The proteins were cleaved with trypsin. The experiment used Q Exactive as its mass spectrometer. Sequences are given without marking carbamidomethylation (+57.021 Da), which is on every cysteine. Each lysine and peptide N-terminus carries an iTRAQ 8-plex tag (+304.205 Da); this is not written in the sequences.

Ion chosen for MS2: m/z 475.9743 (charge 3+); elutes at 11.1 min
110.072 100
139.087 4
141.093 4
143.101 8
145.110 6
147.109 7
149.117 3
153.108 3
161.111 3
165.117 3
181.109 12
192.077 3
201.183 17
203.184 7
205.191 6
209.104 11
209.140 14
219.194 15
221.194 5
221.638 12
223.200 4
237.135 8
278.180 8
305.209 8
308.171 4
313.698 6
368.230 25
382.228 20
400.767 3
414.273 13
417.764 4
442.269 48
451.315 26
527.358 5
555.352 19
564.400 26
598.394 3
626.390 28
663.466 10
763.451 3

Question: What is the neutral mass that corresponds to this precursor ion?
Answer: 1424.901 Da [(m/z − 1.00728) × 3].

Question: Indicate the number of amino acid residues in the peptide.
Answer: The peptide is 7 residues long.

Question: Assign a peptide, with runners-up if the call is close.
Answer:
1) HIAHVIK (prob. 0.99)

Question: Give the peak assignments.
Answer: [(110.072, "immonium H"), (181.109, "internal AH-CO"), (209.104, "internal AH"), (209.140, "internal HV-CO"), (221.638, "b1(2+)"), (237.135, "internal HV"), (278.180, "b2(2+)"), (305.209, "whole tag"), (308.171, "internal AHV"), (313.698, "b3(2+)"), (382.228, "b4(2+)"), (400.767, "y4(2+)"), (414.273, "a1"), (442.269, "b1"), (451.315, "y1"), (527.358, "a2"), (555.352, "b2"), (564.400, "y2"), (598.394, "a3"), (626.390, "b3"), (663.466, "y3"), (763.451, "b4")]

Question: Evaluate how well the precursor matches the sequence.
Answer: The calculated m/z comes out at 475.9765, for an error of -4.7 ppm.

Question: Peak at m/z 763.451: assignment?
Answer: It is b4 at m/z 763.451: the first 4 residues (HIAH), charge 1+.